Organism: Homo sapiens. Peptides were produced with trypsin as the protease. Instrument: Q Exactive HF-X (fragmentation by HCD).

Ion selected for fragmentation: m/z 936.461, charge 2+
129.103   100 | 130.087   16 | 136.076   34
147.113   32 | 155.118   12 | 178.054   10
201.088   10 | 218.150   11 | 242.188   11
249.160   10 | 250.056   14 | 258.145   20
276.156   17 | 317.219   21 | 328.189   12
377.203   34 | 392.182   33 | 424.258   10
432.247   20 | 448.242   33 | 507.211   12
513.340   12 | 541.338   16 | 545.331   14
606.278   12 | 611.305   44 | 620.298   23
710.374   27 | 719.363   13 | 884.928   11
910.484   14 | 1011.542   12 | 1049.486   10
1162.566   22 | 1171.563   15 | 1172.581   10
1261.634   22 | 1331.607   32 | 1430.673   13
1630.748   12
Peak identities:
- 147.113: y1 +K
- 276.156: y2 +E
- 377.203: y3 +T
- 448.242: y4 +A
- 611.305: y5 +Y
- 710.374: y6 +V
- 910.484: y8 +SI
- 1011.542: y9 +T
- 1171.563: y10 +C(cam)
- 1331.607: y11 +C(cam)
- 1430.673: y12 +V
- 1630.748: y14 +AE
- 242.188: b2 +KI
- 541.338: b5 +AEV
- 1049.486: b9
- 1162.566: b10 +I
- 1261.634: b11 +V
- 129.103: y1-H2O
- 130.087: y1-NH3
- 258.145: y2-H2O
- 424.258: b4-H2O
- 513.340: a5
- 201.088: AE internal
- 136.076: imm Y
What it could be:
1) KIAEVC(cam)C(cam)TSIVYATEK (about even)
2) KLAEVC(cam)C(cam)TSIVYATEK (about even)